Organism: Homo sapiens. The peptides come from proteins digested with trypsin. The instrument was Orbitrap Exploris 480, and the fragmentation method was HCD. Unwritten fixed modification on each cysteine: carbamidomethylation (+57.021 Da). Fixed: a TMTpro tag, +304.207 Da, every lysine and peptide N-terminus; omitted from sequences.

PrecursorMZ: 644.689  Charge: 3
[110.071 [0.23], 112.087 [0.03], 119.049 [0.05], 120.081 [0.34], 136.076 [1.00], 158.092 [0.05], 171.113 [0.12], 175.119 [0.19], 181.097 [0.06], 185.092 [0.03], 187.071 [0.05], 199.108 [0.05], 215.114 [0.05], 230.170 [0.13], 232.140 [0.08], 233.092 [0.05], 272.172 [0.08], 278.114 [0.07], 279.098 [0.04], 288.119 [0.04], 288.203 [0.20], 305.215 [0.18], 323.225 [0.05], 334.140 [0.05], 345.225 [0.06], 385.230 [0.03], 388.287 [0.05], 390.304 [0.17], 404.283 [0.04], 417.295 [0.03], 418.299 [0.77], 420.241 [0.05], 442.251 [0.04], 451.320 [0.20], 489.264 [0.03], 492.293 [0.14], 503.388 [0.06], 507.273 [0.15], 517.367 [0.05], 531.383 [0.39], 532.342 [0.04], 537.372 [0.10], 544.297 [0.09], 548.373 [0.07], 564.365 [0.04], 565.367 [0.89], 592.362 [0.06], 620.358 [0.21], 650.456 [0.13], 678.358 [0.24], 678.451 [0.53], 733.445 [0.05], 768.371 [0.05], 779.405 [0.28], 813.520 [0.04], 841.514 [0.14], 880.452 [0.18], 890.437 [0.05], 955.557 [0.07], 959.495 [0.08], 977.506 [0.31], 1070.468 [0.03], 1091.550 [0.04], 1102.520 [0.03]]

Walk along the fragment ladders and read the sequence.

Precursor record: m/z 644.689 | charge 3+ | neutral mass 1931.045 Da.

We read the y series from the C-terminus, starting from water plus a proton (19.018):
y1 175.119: +156.101 = R
y2 232.140: +57.021 = G
y3 345.225: +113.085 = L/I
y4 492.293: +147.068 = F
y(n) 678.358: +186.065 = possibly W, or A + D, or E + G (order not shown)
y(n) 779.405: +101.047 = T
y(n) 880.452: +101.047 = T
y(n) 977.506: +97.054 = P
y(n) 1091.550: +114.044 = N
MH+ minus the last y ion: 840.50 = unidentified residues

Beginning at a proton (1.007), read the b ions from the N-terminus:
b1 418.299: +417.292 = L/I with the terminal +304.21
b2 565.367: +147.068 = F
b3 678.451: +113.084 = L/I
b4 841.514: +163.063 = Y
b5 955.557: +114.043 = N

What the steps support is LFLYNPTT(186.065 Da)FLGR; they leave the rest open. Read L as L or I.

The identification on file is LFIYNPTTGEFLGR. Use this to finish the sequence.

GE weighs 186.064, for the gap of 186.065.
Whole peptide: calculated 1931.048 Da, measured 1931.045.

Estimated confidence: very high
Labelled peaks:
m/z 112.087: immonium R-NH3
m/z 120.081: immonium F
m/z 136.076: immonium Y
m/z 158.092: y1-NH3+
m/z 171.113: int LG
m/z 175.119: y1+
m/z 181.097: int PT-H2O
m/z 187.071: int GE
m/z 199.108: int PT
m/z 215.114: y2-NH3+
m/z 232.140: y2+
m/z 278.114: int YN
m/z 288.119: int TGE
m/z 305.215: cleaved tag
m/z 334.140: int GEF
m/z 345.225: y3+
m/z 390.304: a1+
m/z 418.299: b1+
m/z 492.293: y4+
m/z 537.372: a2+
m/z 565.367: b2+
m/z 650.456: a3+
m/z 678.358: y6+
m/z 678.451: b3+
m/z 779.405: y7+
m/z 813.520: a4+
m/z 841.514: b4+
m/z 880.452: y8+
m/z 955.557: b5+
m/z 959.495: y9-H2O+
m/z 977.506: y9+
m/z 1091.550: y10+